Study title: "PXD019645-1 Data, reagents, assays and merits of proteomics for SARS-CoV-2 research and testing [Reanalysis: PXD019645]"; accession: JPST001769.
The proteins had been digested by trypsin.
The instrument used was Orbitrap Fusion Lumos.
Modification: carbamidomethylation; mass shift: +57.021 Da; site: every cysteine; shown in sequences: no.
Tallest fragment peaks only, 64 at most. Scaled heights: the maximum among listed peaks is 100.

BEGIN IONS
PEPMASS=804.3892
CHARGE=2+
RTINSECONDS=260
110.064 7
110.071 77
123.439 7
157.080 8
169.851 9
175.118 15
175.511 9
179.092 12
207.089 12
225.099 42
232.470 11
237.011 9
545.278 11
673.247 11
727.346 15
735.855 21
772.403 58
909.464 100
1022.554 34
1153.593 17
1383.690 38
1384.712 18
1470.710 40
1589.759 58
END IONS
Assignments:
175.118  y1
545.278  y4
772.403  y6
909.464  y7
1022.554  y8
1153.593  y9
1383.690  y11
1470.710  y12
735.855  y12^2
225.099  b2
727.346  y12-NH3^2
207.089  b2-H2O
110.071  immonium H
Ranked matches: {"HSTEMLHNLNQQR": "firm, 99%"}
Chemical formula: C65H106N24O22S
Precursor mass error: +0.3 ppm
Explained intensity: 75%
Backbone bonds with an ion: 8 of 12
Order not shown by the fragments: T3-E4, N8-L9, N10-Q12